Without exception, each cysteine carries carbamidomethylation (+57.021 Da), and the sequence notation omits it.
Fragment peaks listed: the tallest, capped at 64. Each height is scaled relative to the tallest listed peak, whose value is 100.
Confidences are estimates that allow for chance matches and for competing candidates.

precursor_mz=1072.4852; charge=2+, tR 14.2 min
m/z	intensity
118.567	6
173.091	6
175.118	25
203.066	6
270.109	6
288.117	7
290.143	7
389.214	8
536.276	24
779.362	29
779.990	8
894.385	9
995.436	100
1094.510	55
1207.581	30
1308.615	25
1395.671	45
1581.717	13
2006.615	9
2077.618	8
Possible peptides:
#1 ATDSSTGESTLVTDQDFVDR (0.99)
Calculated mass: 2142.9553 Da
Precursor error: +0.3 ppm
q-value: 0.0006
Source protein: Kinesin-related protein 1 (kif1, Q9NGQ2)
Taxon: Dictyostelium discoideum
Observed mass: 2142.956 Da
Stretches of unproven order: A1-T2, S4-T6, G7-E8, Q15-D16
Interpreted peaks: 175.118 [y1] | 290.143 [y2] | 389.214 [y3] | 536.276 [y4] | 779.362 [y6] | 894.385 [y7] | 995.436 [y8] | 1094.510 [y9] | 1207.581 [y10] | 1308.615 [y11] | 1395.671 [y12] | 1581.717 [y14] | 173.091 [b2] | 288.117 [b3] | 270.109 [b3-H2O] | 203.066 [internal DS]

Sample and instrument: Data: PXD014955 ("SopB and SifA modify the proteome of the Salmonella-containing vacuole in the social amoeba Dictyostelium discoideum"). Organisms in this study: Dictyostelium discoideum and Salmonella enterica subsp. enterica serovar Typhimurium str. 14028S. Sample conditions: fraction: gel slice 2. Digestion enzyme: trypsin. Fragmentation: HCD; instrument: Q Exactive.